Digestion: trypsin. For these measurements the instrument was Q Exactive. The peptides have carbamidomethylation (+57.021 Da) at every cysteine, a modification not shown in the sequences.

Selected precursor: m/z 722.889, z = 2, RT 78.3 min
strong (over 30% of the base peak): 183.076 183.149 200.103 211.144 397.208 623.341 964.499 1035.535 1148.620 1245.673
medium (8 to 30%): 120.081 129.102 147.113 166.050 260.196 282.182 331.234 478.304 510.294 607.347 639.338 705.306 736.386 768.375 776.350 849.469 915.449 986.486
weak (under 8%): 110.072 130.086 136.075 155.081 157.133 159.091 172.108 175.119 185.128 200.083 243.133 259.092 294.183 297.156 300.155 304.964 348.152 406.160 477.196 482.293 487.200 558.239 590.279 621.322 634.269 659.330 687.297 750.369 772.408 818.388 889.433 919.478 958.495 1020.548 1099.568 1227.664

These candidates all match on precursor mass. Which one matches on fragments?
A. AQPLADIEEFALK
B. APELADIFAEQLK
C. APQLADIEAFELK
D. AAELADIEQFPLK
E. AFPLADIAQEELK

Answer: A (AQPLADIEEFALK). b and y ions matched: 14 for A, 2 for B, 9 for C, 2 for D and 2 for E.

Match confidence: 0.99
Identified fragments: internal PL-CO (183.15), y9 (1035.54), y11 (1245.67), b2 (200.10), b2-NH3 (183.08), internal PL (211.14), internal PLAD (397.21), y8 (964.50), y11 2+ (623.34), y10 (1148.62), y6 (736.39), y7 (849.47), internal PLA (282.18), y4 (478.30), y1-H2O (129.10), y1 (147.11), y5 (607.35), imm(F) (120.08), y3 (331.23), y2 (260.20), internal PLADI (510.29), internal PLADIE (639.34), y1-NH3 (130.09), a2 (172.11), internal LA-CO (157.13), internal LAD (300.16), internal EEFA (477.20), b3 (297.16), internal DIEE (487.20), internal LA (185.13), internal EE (259.09), internal IE (243.13), internal EEF (406.16), y11-H2O (1227.66)